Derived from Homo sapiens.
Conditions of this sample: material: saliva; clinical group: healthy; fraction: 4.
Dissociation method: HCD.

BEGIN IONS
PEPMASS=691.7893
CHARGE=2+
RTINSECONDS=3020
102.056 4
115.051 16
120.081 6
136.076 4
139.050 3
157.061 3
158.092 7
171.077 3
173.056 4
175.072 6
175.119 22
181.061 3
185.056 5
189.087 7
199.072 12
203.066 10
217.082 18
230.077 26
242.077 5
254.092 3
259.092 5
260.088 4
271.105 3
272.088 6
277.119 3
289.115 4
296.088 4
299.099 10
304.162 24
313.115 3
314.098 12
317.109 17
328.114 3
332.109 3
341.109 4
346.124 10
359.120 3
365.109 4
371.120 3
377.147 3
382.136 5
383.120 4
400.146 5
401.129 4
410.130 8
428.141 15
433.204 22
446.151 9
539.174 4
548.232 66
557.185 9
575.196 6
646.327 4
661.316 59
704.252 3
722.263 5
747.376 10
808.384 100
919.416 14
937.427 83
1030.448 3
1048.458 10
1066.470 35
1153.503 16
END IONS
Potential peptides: {"GGDSEQ(+0.98)FLDEER": "uncertain, 50%", "GGDSEQ(+0.98)FIDEER": "uncertain, 50%"}
Precursor neutral mass: 1381.564 Da
Explained peaks (top candidate):
175.119  y1
304.162  y2
433.204  y3
548.232  y4
661.316  y5
808.384  y6
937.427  y7
1066.470  y8
1153.503  y9
115.051  b2
230.077  b3
317.109  b4
446.151  b5
575.196  b6
722.263  b7
158.092  y1-NH3
919.416  y7-H2O
1048.458  y8-H2O
299.099  b4-H2O
428.141  b5-H2O
557.185  b6-H2O
704.252  b7-H2O
289.115  a4
173.056  int. GD
175.072  int. DS-CO
185.056  int. DS-H2O
189.087  int. SE-CO
199.072  int. SE-H2O
203.066  int. DS
217.082  int. SE
242.077  int. GDS-H2O
259.092  int. EQ(+0.98)
260.088  int. GDS
277.119  int. Q(+0.98)F
314.098  int. DSE-H2O
328.114  int. SEQ(+0.98)-H2O
332.109  int. DSE
346.124  int. SEQ(+0.98)
102.056  E immonium
120.081  F immonium